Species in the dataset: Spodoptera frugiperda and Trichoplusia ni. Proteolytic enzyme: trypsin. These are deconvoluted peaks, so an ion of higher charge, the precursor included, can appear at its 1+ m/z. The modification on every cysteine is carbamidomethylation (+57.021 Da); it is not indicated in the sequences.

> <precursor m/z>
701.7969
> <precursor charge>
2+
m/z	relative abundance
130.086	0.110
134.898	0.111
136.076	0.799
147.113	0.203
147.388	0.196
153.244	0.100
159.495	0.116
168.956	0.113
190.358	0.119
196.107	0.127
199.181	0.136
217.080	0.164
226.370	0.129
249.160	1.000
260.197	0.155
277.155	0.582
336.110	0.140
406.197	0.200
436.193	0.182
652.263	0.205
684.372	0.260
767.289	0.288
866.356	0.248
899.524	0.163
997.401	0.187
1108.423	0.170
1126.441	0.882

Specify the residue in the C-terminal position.
Lysine (K)

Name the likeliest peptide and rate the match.
YLEMVDSECEK
Confidence: confident
Not ruled out: none

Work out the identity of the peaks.
130.09 [y1-NH3]; 136.08 [immonium Y]; 147.11 [y1]; 217.08 [internal SE]; 249.16 [a2]; 277.16 [b2]; 406.20 [b3]; 436.19 [y3]; 652.26 [y5]; 767.29 [y6]; 866.36 [y7]; 997.40 [y8]; 1108.42 [y9-H2O]; 1126.44 [y9]

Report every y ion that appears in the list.
y1, y3, y5, y6, y7, y8 and y9.

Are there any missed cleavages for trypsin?
No missed sites.

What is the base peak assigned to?
At m/z 249.160: a2, corresponding to the first 2 residues (YL), charge 1+, minus CO.

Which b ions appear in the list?
b2 and b3.